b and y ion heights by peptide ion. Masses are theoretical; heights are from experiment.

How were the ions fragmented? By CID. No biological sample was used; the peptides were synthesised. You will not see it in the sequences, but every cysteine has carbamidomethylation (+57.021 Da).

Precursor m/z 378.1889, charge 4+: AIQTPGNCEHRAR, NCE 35
175.119	1	y1+
180.444	1	y4+++
185.128	17	b2+
223.458	1	y5+++
246.156	1	y2+
270.162	1	y4++
276.801	1	y6+++
313.187	4	b3+
314.816	1	y7+++
333.823	1	y8+++
334.683	1	y5++
366.174	10	y9+++
399.856	27	y10+++
402.257	1	y3+
414.235	2	b4+
414.698	2	y6++
422.200	2	b11+++
442.542	100	y11+++
445.879	1	b12+++
471.720	2	y7++
480.237	1	y12+++
500.230	2	y8++
511.287	1	b5+
539.316	1	y4+
548.757	15	y9++
554.746	1	b10++
568.309	1	b6+
599.281	1	y10++
632.796	1	b11++
663.310	1	y11++
668.359	1	y5+
682.352	1	b7+
971.425	1	b9+

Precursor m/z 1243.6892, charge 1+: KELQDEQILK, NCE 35
371.229	8	b3+
373.281	13	y3+
499.287	12	b4+
501.340	18	y4+
614.314	51	b5+
630.382	63	y5+
743.357	32	b6+
745.409	26	y6+
871.416	43	b7+
873.468	23	y7+
984.500	100	b8+
986.552	75	y8+
1097.584	83	b9+
1115.594	35	y9+

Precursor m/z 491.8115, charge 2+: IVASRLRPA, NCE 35
187.108	9	y2+
213.160	13	b2+
264.169	1	b5++
284.197	2	b3+
306.701	2	y5++
343.209	3	y3+
350.217	3	y6++
371.229	2	b4+
385.735	9	y7++
398.761	55	b7++
435.269	7	y8++
447.288	20	b8++
456.293	100	y4+
527.330	7	b5+
612.394	2	y5+
640.414	3	b6+
699.426	2	y6+
770.463	4	y7+
796.515	4	b7+
869.532	1	y8+

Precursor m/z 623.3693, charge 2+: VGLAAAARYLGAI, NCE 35
203.139	3	y2+
260.160	12	y3+
270.181	2	b3+
341.218	4	b4+
373.245	5	y4+
382.227	1	y7++
412.255	6	b5+
417.745	1	y8++
437.251	3	b9++
483.293	11	b6+
488.782	1	y10++
493.793	8	b10++
522.303	31	b11++
536.308	10	y5+
545.324	2	y11++
554.330	6	b7+
557.822	100	b12++
573.835	1	y12++
692.409	11	y6+
710.431	11	b8+
763.446	21	y7+
834.483	20	y8+
873.494	14	b9+
905.520	12	y9+
976.557	6	y10+
986.578	72	b10+
1043.600	14	b11+
1089.641	1	y11+
1114.637	9	b12+
1146.663	1	y12+

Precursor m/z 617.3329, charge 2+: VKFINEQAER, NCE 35
175.119	1	y1+
228.171	14	b2+
304.162	9	y2+
316.654	1	y5++
366.208	1	b6++
375.199	20	y3+
375.239	20	b3+
430.217	1	y7++
430.237	1	b7++
465.756	1	b8++
488.323	9	b4+
503.257	11	y4+
530.277	2	b9++
567.799	24	y9++
602.366	2	b5+
632.300	10	y5+
731.409	6	b6+
746.343	40	y6+
859.427	38	y7+
859.467	38	b7+
930.504	2	b8+
1006.495	100	y8+
1059.547	5	b9+
1134.590	1	y9+

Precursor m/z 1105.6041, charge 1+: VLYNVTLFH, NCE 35
376.223	3	b3+
416.229	18	y3+
490.266	16	b4+
517.277	40	y4+
589.334	17	b5+
616.345	12	y5+
690.382	15	b6+
730.388	17	y6+
803.466	53	b7+
893.452	32	y7+
950.535	100	b8+
1006.536	3	y8+

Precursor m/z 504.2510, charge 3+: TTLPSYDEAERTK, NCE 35
147.113	1	y1+
202.634	1	y3++
203.103	11	b2+
248.160	1	y2+
267.156	1	y4++
302.674	1	y5++
316.187	2	b3+
367.196	2	y6++
404.262	1	y3+
413.239	1	b4+
533.304	1	y4+
549.757	3	y9++
598.283	100	y10++
604.341	1	y5+
632.296	1	b11++
654.825	100	y11++
663.335	1	b6+
705.349	14	y12++
733.384	1	y6+
778.362	1	b7+
848.411	1	y7+
907.404	1	b8+
1011.474	1	y8+

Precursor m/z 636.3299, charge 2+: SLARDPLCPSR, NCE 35
201.123	1	b2+
262.151	1	y2+
272.148	2	b5++
272.160	2	b3+
359.204	6	y3+
365.189	2	y6++
377.216	2	b7++
422.703	2	y7++
428.262	5	b4+
457.232	2	b8++
500.753	2	y8++
519.234	7	y4+
536.272	4	y9++
543.289	100	b5+
549.274	4	b10++
632.318	1	y5+
640.341	1	b6+
729.371	90	y6+
753.425	5	b7+
844.398	6	y7+
913.456	9	b8+
1000.499	1	y8+
1010.509	1	b9+
1071.536	1	y9+
1097.541	9	b10+
1184.620	1	y10+

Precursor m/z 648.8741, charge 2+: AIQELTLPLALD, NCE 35
185.128	1	b2+
247.129	6	y2+
313.187	2	b3+
318.166	4	y3+
442.230	9	b4+
528.303	100	y5+
555.314	65	b5+
641.387	83	y6+
656.361	16	b6+
742.435	60	y7+
769.445	45	b7+
855.519	7	y8+
866.498	1	b8+
979.582	5	b9+
984.561	1	y9+
1050.619	30	b10+
1112.620	1	y10+
1163.703	3	b11+